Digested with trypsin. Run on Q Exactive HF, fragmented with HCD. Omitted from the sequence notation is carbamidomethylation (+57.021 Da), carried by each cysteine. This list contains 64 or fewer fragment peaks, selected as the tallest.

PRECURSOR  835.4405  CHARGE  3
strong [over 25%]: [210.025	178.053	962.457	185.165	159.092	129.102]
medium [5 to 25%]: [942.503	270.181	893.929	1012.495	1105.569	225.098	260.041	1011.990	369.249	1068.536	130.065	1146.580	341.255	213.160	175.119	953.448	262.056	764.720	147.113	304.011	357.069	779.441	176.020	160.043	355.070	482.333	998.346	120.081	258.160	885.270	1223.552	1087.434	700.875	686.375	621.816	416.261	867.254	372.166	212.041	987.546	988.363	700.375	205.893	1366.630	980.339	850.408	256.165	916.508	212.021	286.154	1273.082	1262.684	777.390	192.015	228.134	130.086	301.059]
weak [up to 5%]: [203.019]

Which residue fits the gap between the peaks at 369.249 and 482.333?
Gap: 113.084 | Match: leucine or isoleucine (L/I) | Residue mass: 113.084

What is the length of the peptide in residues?
It contains 23 residues.

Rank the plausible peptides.
LVGVLVHSGQASGGHYYSYIIQR (prob. 99%)

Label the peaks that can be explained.
y1 (175.12); a2 (185.17); b2 (213.16); int(VGV) (256.17); b3 (270.18); y2-NH3 (286.15); a4 (341.26); b4 (369.25); y3 (416.26); b5 (482.33); y9 2+ (621.82); b15 2+ (700.38); b15 2+ M+1 (700.88); y21 3+ (764.72); y6 (779.44); y15 2+ (850.41); y16 2+ (893.93); y7 (942.50); y17-H2O 2+ (953.45); y17 2+ (962.46); y18 2+ (1011.99); y18 2+ M+1 (1012.50); y19 2+ (1068.54); y8 (1105.57); y21 2+ (1146.58); b14 (1262.68)